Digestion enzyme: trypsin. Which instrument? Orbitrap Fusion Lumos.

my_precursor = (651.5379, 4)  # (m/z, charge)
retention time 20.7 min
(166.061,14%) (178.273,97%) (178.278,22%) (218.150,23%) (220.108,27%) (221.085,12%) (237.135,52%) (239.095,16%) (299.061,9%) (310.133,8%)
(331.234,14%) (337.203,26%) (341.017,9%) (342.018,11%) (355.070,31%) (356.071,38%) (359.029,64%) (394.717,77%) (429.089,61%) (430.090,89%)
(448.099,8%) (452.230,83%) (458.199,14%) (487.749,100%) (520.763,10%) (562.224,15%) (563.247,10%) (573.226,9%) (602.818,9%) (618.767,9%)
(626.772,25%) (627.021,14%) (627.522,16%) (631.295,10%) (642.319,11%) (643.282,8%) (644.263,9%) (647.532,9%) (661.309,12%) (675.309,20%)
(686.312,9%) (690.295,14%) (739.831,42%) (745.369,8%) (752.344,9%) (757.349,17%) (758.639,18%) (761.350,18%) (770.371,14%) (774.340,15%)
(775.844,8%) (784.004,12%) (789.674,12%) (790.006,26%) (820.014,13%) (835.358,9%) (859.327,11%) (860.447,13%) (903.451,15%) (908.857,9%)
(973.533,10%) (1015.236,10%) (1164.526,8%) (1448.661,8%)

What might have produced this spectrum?
VHKEC(cam)C(cam)HGDLLEC(triox)ADDRADLAK
P(correct): 90%
Lower-ranked matches: none close

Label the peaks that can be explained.
487.749: y9²⁺, 452.230: y8²⁺, 394.717: y7²⁺, 237.135: b2, 739.831: b12²⁺, 790.006: y20³⁺ 13C, 337.203: y6²⁺, 626.772: y21⁴⁺, 218.150: y2, 675.309: b11²⁺, 562.224: b9²⁺, 903.451: y8, 458.199: internal ADDR, 627.021: y21⁴⁺ 13C, 331.234: y3, 789.674: y20³⁺, 563.247: y10²⁺, 835.358: y21³⁺, 618.767: b10²⁺